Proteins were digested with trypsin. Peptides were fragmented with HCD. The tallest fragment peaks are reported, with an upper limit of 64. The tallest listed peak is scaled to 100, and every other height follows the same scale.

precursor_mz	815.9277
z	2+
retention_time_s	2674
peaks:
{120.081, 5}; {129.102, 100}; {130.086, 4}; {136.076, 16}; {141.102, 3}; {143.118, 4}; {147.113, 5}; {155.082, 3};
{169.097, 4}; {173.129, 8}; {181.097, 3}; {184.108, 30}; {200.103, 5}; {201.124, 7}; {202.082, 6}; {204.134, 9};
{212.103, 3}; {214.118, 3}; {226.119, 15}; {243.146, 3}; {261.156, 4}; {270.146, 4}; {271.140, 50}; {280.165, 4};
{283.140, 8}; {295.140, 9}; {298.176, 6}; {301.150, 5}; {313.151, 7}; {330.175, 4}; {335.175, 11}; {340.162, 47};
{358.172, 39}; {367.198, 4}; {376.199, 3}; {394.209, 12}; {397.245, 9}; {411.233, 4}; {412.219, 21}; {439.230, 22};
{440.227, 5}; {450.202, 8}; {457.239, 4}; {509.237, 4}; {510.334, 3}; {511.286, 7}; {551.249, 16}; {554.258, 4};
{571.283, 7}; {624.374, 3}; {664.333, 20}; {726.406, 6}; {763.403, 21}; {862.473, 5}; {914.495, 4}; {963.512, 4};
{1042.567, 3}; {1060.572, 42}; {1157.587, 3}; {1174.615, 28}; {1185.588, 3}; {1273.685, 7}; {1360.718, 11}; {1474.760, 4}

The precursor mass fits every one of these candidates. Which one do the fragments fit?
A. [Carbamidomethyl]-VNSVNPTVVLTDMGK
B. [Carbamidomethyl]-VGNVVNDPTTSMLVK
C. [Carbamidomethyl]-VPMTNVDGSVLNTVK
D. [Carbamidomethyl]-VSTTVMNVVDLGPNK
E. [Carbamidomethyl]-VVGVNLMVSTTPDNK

Option A: [Carbamidomethyl]-VNSVNPTVVLTDMGK. Compare the matched b and y ions: 18 for A, 3 for B, 2 for C, 3 for D and 3 for E.

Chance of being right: 90%
Explained peaks:
- 129.102: a1
- 130.086: y1-NH3
- 147.113: y1
- 173.129: TV-CO internal
- 184.108: NP-CO internal
- 201.124: TV internal
- 202.082: NS internal
- 204.134: y2
- 212.103: NP internal
- 214.118: VN internal
- 243.146: a2
- 271.140: b2
- 280.165: PTV-H2O internal
- 283.140: NSV-H2O internal
- 295.140: NPT-H2O internal
- 298.176: PTV internal
- 301.150: NSV internal
- 313.151: NPT internal
- 330.175: a3
- 335.175: y3
- 340.162: b3-H2O
- 358.172: b3
- 397.245: PTVV internal
- 412.219: VNPT internal
- 439.230: b4-H2O
- 450.202: y4
- 457.239: b4
- 551.249: y5
- 554.258: b5-NH3
- 571.283: b5
- 664.333: y6
- 763.403: y7
- 862.473: y8
- 963.512: y9
- 1042.567: y10-H2O
- 1060.572: y10
- 1157.587: y11-NH3
- 1174.615: y11
- 1273.685: y12
- 1360.718: y13
- 1474.760: y14